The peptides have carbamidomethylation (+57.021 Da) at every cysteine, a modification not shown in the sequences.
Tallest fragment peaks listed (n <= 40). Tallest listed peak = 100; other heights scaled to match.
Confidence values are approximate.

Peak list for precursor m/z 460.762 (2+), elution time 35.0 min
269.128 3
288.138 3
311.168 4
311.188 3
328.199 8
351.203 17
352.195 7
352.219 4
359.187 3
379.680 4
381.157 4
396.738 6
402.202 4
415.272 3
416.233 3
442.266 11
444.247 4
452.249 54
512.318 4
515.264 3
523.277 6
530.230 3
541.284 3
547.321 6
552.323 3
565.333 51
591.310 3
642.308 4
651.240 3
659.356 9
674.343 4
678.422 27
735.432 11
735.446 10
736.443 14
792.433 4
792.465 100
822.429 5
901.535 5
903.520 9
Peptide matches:
  GAGGLITFGK (prob. 99%)
Chemical formula: C42H69N11O12; Intensity explained: 63%; Observed mass: 919.509 Da
Peaks accounted for:
y8: 792.465
y4: 452.249
y5: 565.333
y6: 678.422
y3: 351.203
y7: 735.446
y8++: 396.738
y5-H2O: 547.321
b7-H2O: 552.323

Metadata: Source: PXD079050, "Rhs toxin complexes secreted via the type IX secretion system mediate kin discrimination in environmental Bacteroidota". The specimen is from Chryseobacterium nematophagum. The sample was digested using trypsin. Acquisition instrument: timsTOF HT.